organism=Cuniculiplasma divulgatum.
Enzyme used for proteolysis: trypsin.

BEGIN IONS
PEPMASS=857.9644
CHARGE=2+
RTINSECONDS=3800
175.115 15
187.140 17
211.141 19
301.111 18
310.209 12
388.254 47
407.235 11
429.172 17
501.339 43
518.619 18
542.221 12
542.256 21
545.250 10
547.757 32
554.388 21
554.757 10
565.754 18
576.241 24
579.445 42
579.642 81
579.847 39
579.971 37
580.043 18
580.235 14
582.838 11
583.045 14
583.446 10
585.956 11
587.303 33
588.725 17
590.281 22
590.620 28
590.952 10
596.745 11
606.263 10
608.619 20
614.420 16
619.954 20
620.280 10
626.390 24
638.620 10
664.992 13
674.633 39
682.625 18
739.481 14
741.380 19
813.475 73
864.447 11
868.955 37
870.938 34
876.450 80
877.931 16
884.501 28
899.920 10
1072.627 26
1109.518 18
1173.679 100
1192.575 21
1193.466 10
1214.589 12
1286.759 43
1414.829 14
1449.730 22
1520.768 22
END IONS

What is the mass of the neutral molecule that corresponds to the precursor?
That works out to 1713.914 Da: (m/z − 1.00728) × 2.

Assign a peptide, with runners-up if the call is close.
NGEQLTTEDLLILQK
Reliability: 99%

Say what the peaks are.
301.111 is b3, 388.254 is y3, 429.172 is b4, 501.339 is y4, 542.256 is b5, 614.420 is y5, 1072.627 is y9, 1173.679 is y10, 1214.589 is b11, 1286.759 is y11, 1414.829 is y12

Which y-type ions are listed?
y3, y4, y5, y9, y10, y11 and y12.

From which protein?
Coiled-coil protein (CPM_1905, A0A1N5WSC8), residues 277 to 291.